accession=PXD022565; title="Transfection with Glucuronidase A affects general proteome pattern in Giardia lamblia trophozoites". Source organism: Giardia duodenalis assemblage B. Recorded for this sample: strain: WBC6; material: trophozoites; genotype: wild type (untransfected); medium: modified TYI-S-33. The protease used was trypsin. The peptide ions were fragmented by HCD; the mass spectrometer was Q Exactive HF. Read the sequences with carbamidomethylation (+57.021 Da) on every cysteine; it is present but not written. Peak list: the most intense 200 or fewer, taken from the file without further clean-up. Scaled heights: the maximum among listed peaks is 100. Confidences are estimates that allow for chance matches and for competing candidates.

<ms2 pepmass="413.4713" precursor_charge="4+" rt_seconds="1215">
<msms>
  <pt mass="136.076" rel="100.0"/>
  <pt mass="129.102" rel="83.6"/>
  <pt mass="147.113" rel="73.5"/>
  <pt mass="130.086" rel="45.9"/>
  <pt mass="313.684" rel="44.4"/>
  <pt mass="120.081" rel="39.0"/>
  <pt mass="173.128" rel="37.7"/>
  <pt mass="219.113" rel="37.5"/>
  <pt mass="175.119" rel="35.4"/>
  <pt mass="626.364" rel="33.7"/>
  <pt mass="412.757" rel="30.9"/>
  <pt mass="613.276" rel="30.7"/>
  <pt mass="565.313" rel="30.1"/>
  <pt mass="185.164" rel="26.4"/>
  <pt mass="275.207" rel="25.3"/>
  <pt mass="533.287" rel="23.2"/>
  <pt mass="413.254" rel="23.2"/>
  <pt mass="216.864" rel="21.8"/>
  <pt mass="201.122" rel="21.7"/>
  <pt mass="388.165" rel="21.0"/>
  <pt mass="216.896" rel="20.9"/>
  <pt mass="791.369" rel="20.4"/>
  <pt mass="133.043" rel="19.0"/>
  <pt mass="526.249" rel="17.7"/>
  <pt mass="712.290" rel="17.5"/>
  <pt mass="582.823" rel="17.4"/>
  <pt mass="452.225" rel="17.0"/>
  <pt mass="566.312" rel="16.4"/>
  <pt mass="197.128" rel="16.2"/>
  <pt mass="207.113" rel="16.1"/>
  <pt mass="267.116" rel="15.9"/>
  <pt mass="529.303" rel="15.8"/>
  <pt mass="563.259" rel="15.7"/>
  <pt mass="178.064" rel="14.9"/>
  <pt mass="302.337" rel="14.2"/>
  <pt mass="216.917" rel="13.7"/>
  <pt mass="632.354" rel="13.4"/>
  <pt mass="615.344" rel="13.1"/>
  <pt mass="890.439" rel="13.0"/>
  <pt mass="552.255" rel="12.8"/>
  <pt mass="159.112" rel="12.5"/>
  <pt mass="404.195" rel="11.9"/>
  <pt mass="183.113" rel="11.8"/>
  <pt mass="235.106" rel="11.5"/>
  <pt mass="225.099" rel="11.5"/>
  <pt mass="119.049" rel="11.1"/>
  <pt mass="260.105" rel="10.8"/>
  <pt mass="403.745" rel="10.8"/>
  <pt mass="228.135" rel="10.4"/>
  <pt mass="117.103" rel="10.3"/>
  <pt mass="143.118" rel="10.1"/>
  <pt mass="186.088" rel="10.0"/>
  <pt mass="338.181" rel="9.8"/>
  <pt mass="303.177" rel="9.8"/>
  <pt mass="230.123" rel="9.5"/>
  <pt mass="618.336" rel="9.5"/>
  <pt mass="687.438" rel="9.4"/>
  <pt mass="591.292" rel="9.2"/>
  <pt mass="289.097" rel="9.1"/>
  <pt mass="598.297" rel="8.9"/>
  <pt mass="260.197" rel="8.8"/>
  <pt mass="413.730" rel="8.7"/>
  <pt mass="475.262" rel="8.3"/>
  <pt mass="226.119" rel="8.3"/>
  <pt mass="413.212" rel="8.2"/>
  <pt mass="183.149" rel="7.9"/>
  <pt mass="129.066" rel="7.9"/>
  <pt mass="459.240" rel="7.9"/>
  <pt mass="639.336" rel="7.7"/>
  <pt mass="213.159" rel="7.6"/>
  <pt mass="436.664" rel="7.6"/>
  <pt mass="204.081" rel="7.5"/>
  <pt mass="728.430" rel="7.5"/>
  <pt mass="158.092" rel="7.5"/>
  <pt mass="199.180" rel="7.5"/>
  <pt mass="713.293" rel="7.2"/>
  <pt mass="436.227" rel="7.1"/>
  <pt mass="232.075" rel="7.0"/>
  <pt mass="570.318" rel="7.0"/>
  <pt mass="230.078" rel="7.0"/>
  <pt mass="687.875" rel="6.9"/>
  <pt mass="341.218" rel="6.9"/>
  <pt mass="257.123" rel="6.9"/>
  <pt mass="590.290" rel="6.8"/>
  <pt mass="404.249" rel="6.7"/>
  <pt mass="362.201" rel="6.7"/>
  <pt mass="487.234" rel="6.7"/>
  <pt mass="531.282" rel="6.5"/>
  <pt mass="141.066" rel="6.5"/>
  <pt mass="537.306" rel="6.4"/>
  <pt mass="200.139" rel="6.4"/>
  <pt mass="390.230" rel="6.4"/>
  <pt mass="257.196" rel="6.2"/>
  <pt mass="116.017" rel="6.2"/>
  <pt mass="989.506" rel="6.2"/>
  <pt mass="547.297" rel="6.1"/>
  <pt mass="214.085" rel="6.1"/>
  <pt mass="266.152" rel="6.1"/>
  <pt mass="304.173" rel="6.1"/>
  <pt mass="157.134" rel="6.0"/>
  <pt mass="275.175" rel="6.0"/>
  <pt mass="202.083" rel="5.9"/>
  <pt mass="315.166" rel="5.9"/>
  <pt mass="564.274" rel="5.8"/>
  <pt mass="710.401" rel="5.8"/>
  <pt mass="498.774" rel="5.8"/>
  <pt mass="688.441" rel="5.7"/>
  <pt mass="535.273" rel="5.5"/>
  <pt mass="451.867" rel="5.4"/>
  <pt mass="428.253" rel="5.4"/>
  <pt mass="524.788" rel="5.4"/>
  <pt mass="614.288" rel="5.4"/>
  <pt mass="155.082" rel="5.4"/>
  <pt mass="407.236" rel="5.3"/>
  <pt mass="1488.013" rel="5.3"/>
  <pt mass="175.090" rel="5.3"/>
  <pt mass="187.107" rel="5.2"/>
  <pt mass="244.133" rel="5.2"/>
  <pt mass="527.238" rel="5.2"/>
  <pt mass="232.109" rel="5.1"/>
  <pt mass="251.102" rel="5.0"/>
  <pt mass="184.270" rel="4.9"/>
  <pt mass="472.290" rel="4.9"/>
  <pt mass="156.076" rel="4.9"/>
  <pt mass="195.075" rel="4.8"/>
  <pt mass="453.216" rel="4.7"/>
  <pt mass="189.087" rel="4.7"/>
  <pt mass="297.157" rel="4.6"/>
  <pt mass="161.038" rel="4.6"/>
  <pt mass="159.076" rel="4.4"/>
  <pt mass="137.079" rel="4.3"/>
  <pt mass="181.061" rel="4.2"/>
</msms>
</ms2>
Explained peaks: 129.102 (y1-H2O); 130.086 (y1-NH3); 133.043 (imm(C(cam))); 136.076 (imm(Y)); 137.079 (imm(Y) iso1); 147.113 (y1); 187.107 (y3-NH3^2); 232.109 (a2); 257.196 (y2-H2O); 260.105 (b2); 275.207 (y2); 388.165 (b3); 390.230 (y3); 459.240 (a4); 487.234 (b4); 533.287 (y8^2); 563.259 (internal NRYE); 582.823 (y9^2); 632.354 (y5); 687.875 (y11-NH3^2)
Candidate peptides:
1. VCQVVNRYEIDKK - very strong, 99%
Mods: only the fixed ones; Formula: C71H119N21O22S; Theoretical neutral mass: 1649.8559 Da; Precursor error: +0.1 ppm; Bonds covered: 8 of 12; Protein: Protein 21.1 (QR46_3204, A0A132NS16); Position in protein: 278-290; Organism: Giardia duodenalis